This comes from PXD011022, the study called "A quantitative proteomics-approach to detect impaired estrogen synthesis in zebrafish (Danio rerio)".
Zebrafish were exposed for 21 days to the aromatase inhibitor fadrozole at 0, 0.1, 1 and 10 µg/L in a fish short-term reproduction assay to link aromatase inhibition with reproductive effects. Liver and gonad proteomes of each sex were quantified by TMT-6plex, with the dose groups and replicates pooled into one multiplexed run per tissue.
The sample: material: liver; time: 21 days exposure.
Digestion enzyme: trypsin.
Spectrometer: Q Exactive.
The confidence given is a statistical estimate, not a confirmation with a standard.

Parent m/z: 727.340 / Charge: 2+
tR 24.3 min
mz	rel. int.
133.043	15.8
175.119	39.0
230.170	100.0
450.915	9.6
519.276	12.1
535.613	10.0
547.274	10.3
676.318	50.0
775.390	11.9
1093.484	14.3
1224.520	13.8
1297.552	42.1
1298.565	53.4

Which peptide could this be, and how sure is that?
[+229.1629]-MGEEVC[+57.0215]AC[+57.0215]IR
ID confidence: very high, 99%

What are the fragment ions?
175.119: y1 +R | 519.276: y4 +AC[+57.0215]I | 1093.484: y9 | 547.274: b3 +[+229.1629]-MGE | 676.318: b4 +E | 775.390: b5 +V | 133.043: immonium C(cam) | 230.170: cleaved tag

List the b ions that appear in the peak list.
b3, b4 and b5.

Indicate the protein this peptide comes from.
Medium-chain acyl-CoA ligase ACSF2, mitochondrial (acsf2, Q0P4F7), residues 539 to 548.

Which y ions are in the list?
y1, y4 and y9.

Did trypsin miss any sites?
No missed sites.